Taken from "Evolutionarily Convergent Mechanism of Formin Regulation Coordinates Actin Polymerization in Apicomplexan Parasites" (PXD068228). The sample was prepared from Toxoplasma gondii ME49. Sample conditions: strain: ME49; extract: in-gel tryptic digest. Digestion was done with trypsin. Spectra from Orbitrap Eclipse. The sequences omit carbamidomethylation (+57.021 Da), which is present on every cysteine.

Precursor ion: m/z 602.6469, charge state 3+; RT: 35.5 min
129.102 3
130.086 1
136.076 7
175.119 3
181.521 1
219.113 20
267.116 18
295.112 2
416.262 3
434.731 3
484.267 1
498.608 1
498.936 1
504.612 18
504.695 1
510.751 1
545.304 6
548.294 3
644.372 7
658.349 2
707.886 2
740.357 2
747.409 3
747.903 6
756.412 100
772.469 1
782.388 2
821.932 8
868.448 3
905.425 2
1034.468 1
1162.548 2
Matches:
1) YMPVREEEKVELQR [very strong, 99%]
Precursor mass error: +2.6 ppm
Matched intensity: 84%
Protein match: Activating signal cointegrator 1 complex subunit 3 family 1 ASCC3L1, putative (TGME49_223390, S8G5E6)
Taxon: Toxoplasma gondii
Neutral mass: 1804.919 Da
Peak assignments:
* 175.119 = y1
* 416.262 = y3
* 545.304 = y4
* 644.372 = y5
* 772.469 = y6
* 658.349 = y10++
* 707.886 = y11++
* 756.412 = y12++
* 504.612 = y12+++
* 821.932 = y13++
* 548.294 = y13+++
* 295.112 = b2
* 905.425 = b7
* 1034.468 = b8
* 1162.548 = b9
* 747.409 = y12-H2O++
* 747.903 = y12-NH3++
* 267.116 = a2
* 484.267 = MPVR internal
* 740.357 = PVREEE internal
* 136.076 = imm. Y